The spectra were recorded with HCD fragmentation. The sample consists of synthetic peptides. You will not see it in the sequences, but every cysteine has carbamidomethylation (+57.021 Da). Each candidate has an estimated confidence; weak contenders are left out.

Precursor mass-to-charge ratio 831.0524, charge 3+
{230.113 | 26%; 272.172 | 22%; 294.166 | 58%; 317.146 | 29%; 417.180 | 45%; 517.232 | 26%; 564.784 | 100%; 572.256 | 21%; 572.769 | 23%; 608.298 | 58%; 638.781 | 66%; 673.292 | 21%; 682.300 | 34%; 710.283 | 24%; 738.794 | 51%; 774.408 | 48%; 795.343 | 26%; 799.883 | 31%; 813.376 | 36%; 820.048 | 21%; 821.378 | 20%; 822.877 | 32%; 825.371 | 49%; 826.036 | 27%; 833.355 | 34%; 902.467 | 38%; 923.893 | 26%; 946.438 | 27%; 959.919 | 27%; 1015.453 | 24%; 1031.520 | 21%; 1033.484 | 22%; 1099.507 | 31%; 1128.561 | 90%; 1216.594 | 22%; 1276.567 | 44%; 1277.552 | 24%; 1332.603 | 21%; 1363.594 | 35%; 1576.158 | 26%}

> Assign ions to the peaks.
272.172 y2
774.408 y7
902.467 y8
1031.520 y9
1128.561 y10
564.784 y10^2+
608.298 y11^2+
1099.507 y20^2+
294.166 b2
833.355 b7
417.180 b7^2+
946.438 b8
1033.484 b9
517.232 b9^2+
1276.567 b11
638.781 b11^2+
1363.594 b12
682.300 b12^2+
795.343 b14^2+
923.893 b16^2+
821.378 y15-17^2+
1015.453 b9-18
572.256 b10-18^2+
673.292 b12-18^2+
825.371 precursor-17^3+

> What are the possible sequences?
RHPPDDDLSQDSPEQEASKSPR
Confidence: almost certain, 99%
Runners-up: nothing close

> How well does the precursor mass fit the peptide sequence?
The computed m/z is 831.0530; the error is therefore -0.7 ppm.

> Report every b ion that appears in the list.
b2, b7, b8, b9, b11, b12, b14 and b16.

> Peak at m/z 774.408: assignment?
The ion y7 accounts for m/z 774.408: the last 7 residues (EASKSPR), charge 1+.